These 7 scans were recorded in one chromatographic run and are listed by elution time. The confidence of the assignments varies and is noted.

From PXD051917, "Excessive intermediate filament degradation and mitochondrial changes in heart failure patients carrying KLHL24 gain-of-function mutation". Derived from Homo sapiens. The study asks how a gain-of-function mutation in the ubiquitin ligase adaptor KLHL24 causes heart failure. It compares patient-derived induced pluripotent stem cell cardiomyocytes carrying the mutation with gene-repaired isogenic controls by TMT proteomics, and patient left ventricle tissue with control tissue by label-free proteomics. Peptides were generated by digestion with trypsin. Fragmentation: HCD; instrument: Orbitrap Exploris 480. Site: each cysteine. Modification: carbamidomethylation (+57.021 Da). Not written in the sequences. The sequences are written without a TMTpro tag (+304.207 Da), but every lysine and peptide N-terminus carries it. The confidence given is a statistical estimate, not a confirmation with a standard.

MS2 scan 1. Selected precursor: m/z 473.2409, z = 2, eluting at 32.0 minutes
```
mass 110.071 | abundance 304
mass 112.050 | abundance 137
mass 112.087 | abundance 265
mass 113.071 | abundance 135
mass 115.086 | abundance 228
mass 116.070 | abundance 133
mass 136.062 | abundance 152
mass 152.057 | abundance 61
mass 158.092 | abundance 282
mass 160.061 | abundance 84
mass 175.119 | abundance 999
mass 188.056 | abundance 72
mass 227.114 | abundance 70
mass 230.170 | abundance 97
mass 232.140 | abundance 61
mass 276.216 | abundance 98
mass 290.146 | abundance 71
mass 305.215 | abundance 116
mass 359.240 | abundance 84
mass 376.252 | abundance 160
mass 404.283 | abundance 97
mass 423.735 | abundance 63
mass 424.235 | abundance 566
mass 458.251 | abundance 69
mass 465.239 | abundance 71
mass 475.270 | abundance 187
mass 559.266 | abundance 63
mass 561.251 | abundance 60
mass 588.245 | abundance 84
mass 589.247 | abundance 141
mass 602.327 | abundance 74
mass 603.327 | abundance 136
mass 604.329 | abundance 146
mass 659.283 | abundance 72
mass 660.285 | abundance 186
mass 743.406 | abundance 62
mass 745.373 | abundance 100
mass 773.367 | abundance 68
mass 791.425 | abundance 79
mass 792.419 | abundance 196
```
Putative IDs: no peptide assigned
Precursor neutral mass: 944.467 Da

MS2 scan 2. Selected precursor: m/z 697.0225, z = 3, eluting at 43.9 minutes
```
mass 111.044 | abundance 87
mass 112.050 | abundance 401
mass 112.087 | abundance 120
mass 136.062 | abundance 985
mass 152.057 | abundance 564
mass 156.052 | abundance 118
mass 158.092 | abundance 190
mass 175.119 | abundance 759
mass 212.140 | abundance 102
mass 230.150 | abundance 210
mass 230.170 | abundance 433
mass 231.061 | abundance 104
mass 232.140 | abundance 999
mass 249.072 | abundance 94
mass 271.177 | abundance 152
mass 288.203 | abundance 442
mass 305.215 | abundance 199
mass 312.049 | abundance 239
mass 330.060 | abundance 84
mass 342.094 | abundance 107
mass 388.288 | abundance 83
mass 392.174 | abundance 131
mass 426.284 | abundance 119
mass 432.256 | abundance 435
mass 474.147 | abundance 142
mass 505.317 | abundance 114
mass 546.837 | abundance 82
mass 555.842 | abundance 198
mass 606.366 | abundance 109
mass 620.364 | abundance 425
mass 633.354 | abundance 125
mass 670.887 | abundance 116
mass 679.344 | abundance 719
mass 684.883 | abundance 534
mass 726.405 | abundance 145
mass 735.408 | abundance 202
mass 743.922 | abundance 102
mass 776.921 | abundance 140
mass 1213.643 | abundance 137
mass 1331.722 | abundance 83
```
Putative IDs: no reliable match
Precursor neutral mass: 2088.046 Da

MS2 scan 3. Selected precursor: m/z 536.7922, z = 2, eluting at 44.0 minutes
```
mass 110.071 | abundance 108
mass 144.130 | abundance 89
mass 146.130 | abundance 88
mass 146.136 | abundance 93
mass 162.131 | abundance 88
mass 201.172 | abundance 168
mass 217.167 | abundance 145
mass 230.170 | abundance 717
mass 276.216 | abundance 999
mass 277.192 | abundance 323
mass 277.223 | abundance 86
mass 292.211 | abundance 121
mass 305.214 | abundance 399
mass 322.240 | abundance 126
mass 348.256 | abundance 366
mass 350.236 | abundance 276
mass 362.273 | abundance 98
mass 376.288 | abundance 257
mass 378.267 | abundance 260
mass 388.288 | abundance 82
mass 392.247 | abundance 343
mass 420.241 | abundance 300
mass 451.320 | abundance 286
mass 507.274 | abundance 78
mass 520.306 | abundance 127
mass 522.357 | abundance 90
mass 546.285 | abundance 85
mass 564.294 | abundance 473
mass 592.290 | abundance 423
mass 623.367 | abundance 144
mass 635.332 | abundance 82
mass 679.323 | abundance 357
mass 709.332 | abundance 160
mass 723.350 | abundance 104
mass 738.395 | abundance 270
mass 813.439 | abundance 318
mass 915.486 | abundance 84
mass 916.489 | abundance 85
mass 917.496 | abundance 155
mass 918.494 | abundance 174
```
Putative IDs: not identified
Precursor neutral mass: 1071.570 Da

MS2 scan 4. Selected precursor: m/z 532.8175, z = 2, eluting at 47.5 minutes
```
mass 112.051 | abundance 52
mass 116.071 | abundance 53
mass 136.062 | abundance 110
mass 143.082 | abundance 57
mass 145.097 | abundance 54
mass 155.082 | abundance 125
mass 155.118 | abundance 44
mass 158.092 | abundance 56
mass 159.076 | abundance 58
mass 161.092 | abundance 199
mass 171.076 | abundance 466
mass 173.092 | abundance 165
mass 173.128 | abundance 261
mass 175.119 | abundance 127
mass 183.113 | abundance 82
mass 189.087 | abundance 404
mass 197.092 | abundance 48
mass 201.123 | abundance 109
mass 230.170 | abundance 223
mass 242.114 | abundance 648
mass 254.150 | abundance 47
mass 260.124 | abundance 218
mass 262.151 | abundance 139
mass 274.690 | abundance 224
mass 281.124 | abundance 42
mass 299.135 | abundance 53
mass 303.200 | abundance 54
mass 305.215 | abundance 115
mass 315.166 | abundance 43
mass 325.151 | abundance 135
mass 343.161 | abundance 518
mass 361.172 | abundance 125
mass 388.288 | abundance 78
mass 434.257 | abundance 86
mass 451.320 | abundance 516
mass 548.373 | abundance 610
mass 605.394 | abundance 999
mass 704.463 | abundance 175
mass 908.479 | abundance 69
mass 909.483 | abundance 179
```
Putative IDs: no peptide assigned
Precursor neutral mass: 1063.620 Da

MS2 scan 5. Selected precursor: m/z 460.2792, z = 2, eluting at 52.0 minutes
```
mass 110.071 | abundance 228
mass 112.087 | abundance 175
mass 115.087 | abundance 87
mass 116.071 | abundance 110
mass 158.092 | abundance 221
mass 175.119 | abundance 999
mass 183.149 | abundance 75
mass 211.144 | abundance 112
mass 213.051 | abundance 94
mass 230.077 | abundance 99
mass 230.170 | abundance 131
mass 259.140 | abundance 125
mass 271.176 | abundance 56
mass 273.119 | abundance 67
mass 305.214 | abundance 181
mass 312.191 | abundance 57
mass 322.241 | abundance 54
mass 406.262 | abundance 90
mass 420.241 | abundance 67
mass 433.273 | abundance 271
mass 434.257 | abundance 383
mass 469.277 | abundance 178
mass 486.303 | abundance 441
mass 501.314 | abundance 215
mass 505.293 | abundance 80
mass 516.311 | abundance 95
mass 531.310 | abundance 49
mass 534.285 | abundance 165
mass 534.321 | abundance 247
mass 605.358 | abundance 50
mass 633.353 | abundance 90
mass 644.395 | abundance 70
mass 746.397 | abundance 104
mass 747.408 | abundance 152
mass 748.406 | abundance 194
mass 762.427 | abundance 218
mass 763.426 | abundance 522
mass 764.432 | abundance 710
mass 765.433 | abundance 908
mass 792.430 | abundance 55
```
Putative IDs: no peptide assigned
Precursor neutral mass: 918.544 Da

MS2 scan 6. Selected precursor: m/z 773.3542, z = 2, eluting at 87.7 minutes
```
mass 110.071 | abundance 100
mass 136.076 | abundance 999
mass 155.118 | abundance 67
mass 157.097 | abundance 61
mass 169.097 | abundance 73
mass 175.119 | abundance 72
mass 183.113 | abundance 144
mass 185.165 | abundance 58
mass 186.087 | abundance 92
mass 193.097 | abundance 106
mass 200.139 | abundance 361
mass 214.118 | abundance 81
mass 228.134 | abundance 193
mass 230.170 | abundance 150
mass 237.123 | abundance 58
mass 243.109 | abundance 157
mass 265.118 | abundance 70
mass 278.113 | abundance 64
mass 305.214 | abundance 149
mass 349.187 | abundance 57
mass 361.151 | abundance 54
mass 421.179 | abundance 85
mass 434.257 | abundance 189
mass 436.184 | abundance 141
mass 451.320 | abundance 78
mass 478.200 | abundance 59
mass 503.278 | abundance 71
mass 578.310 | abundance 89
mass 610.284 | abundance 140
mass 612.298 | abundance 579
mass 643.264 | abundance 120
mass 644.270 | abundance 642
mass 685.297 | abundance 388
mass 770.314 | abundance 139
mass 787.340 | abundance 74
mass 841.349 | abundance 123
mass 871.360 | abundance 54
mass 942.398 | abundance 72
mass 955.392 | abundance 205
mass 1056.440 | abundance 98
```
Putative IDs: no reliable match
Precursor neutral mass: 1544.694 Da

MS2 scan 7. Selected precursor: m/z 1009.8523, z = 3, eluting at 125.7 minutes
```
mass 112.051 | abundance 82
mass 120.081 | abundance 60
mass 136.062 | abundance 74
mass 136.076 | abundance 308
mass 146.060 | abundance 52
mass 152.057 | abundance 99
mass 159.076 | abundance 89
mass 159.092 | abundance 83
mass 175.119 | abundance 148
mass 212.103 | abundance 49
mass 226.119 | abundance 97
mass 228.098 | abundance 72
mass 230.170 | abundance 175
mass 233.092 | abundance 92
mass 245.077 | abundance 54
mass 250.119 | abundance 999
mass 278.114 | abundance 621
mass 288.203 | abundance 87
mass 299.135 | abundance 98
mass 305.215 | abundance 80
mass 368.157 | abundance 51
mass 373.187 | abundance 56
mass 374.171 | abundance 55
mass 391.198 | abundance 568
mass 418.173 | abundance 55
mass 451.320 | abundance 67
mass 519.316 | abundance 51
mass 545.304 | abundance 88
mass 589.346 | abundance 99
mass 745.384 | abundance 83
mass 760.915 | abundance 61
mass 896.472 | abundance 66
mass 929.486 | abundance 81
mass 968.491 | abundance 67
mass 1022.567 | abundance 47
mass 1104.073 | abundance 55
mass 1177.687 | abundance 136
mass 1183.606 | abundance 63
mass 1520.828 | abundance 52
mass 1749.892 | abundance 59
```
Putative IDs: unidentified
Precursor neutral mass: 3026.535 Da